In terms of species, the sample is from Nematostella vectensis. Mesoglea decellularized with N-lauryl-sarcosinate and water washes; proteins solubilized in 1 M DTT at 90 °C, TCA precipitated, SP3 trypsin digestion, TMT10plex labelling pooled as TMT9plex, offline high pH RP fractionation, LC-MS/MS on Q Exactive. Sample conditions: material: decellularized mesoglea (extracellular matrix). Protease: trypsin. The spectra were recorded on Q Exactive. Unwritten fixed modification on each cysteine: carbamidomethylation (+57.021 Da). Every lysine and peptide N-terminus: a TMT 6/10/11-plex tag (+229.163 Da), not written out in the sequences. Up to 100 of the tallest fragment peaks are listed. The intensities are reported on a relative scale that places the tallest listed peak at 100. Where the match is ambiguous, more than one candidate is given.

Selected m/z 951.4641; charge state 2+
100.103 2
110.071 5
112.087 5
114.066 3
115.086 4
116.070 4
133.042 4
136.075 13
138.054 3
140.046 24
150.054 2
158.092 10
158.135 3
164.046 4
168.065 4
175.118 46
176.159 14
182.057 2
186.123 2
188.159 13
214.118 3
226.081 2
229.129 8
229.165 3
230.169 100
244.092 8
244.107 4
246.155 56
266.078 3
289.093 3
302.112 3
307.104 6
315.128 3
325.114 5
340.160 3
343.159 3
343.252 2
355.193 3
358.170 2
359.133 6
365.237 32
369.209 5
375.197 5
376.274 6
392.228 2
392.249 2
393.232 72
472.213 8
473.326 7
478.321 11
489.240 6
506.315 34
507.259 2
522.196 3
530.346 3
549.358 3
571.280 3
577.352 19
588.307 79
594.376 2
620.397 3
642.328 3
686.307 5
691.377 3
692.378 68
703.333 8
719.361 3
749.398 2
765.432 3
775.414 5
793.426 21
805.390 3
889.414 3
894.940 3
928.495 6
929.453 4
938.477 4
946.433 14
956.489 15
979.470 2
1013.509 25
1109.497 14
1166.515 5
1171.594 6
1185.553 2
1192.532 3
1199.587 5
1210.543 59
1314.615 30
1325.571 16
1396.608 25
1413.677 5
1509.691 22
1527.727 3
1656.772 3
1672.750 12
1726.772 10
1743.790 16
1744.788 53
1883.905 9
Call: YLADTYGWDVNEAR (99%)
Chemical formula: C83[13C]4H125N20[15N]O27 | Precursor mass error: -1.1 ppm | Explained intensity: 77% | Cleavages seen: 13 of 13 | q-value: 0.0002
Identified fragments:
112.087 → imm R-NH3
136.075 → imm Y
158.092 → y1-NH3
175.118 → y1
186.123 → int. VN-CO
214.118 → int. VN
226.081 → int. NE-H2O
229.129 → y2-NH3
230.169 → cleaved tag
244.092 → int. NE
244.107 → int. GW
246.155 → y2
302.112 → int. WD
315.128 → int. NEA
343.159 → int. VNE
358.170 → y3-NH3
359.133 → int. GWD
365.237 → a1
375.197 → y3
393.232 → b1
472.213 → y4-NH3
478.321 → a2
489.240 → y4
506.315 → b2
522.196 → int. YGWD
549.358 → a3
571.280 → y5-NH3
577.352 → b3
588.307 → y5
686.307 → y6-NH3
692.378 → b4
703.333 → y6
765.432 → a5
775.414 → b5-H2O
793.426 → b5
889.414 → y7
928.495 → a6
938.477 → b6-H2O
946.433 → y8
956.489 → b6
1013.509 → b7
1109.497 → y9
1171.594 → a8
1192.532 → y10-H2O
1199.587 → b8
1210.543 → y10
1314.615 → b9
1325.571 → y11
1396.608 → y12
1413.677 → b10
1509.691 → y13
1527.727 → b11
1656.772 → b12